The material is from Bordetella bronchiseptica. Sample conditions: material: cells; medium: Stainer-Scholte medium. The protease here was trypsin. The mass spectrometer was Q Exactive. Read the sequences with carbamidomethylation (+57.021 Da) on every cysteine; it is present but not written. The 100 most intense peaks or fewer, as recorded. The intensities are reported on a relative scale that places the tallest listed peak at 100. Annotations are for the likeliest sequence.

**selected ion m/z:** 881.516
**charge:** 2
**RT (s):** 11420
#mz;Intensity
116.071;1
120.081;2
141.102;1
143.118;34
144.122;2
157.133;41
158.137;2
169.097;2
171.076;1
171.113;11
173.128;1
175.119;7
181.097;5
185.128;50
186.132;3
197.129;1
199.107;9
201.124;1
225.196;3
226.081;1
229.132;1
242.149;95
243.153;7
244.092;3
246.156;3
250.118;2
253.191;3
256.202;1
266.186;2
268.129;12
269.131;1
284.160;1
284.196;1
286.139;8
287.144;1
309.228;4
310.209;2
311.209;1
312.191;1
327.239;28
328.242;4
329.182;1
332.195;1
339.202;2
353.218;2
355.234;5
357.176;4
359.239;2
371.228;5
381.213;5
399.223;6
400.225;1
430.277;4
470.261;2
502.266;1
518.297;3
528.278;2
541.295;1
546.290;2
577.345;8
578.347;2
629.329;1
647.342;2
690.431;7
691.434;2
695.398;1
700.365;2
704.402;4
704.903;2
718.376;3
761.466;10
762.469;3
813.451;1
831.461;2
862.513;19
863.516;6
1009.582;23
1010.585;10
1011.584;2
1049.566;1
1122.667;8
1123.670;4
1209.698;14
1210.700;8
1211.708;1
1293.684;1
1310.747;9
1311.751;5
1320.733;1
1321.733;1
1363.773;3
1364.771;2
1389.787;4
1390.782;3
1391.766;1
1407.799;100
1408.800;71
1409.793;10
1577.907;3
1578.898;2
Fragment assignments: 175.12 = y1, 246.16 = y2, 359.24 = y3, 430.28 = y4, 577.35 = y5, 690.43 = y6, 761.47 = y7, 862.51 = y8, 1009.58 = y9, 1122.67 = y10, 1209.70 = y11, 1310.75 = y12, 1407.80 = y13, 704.40 = y13^2, 1577.91 = y15, 185.13 = b2, 242.15 = b3, 355.23 = b4, 229.13 = y2-17, 1389.79 = y13-18, 695.40 = y13-18^2, 157.13 = a2, 327.24 = a4, 143.12 = IG-28 internal, 171.11 = IG internal, 173.13 = SL-28 internal, 181.10 = PT-18 internal, 199.11 = PT internal, 201.12 = SL internal, 268.13 = PTS-18 internal, 284.20 = IGI internal, 286.14 = PTS internal, 312.19 = IPT internal, 332.20 = AIF internal, 399.22 = IPTS internal, 546.29 = PTSLF internal, 647.34 = PTSLFT internal, 120.08 = F immonium, 144.12 = IG-28 internal+i, 158.14 = a2+i, 186.13 = b2+i, 243.15 = b3+i, 269.13 = PTS-18 internal+i, 287.14 = PTS internal+i, 328.24 = a4+i, 400.23 = IPTS internal+i, 578.35 = y5+i, 691.43 = y6+i, 704.90 = y13^2+i, 762.47 = y7+i, 863.52 = y8+i, 1010.59 = y9+i, 1011.58 = y9+2i, 1123.67 = y10+i, 1210.70 = y11+i, 1211.71 = y11+2i, 1311.75 = y12+i, 1390.78 = y13-18+i, 1408.80 = y13+i, 1409.79 = y13+2i, 1578.90 = y15+i
Candidates, best first:
1. AIGIPTSLFTAIFALAR [confident, 99%]
Modified residues: none
Explained intensity: 90%
Protein: Citrate synthase (gltA, A0ABR4RII2)
Residues: 380-396
Species: Bordetella bronchiseptica
Measured neutral mass: 1761.017 Da